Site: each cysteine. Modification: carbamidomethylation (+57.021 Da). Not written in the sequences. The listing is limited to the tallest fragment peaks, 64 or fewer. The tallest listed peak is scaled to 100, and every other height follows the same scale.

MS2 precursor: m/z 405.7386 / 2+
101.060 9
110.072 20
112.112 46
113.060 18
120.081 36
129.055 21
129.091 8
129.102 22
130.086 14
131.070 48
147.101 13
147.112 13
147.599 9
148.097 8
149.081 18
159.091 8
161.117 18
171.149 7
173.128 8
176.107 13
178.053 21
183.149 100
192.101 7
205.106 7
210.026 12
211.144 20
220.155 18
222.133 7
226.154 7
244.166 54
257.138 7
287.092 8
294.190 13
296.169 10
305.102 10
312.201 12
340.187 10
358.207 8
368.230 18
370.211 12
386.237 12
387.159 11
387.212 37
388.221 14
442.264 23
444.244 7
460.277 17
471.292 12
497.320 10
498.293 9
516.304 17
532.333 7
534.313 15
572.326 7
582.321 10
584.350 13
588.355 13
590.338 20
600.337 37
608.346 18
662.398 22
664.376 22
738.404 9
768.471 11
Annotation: 147.112 = y1 +K | 244.166 = y2 +P | 358.207 = y3 +N | 471.292 = y4 +L | 600.337 = y5 +E | 211.144 = b2 +[Delta:H(2)C(2)]-AL | 340.187 = b3 +E | 129.102 = y1-H2O | 130.086 = y1-NH3 | 226.154 = y2-H2O | 582.321 = y5-H2O | 183.149 = a2
Top hit: [Delta:H(2)C(2)]-ALELNPK
P(correct): 90%
Alternatives: none
Modifications: an acetaldehyde adduct on the N-terminus; Calculated monoisotopic mass: 809.4647 Da; Precursor mass error: -2.5 ppm; Cleavages seen: 5 of 6; Order not shown by the fragments: A1-L2

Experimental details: organism=Homo sapiens. The sample: material: cultured cells incubated with human plasma; treatment: human plasma and biotin (TurboID proximity labeling); extract: streptavidin pull-down of biotinylated proteins. Enzyme used for proteolysis: trypsin. The mass spectrometer used was Q Exactive, with HCD as the fragmentation method.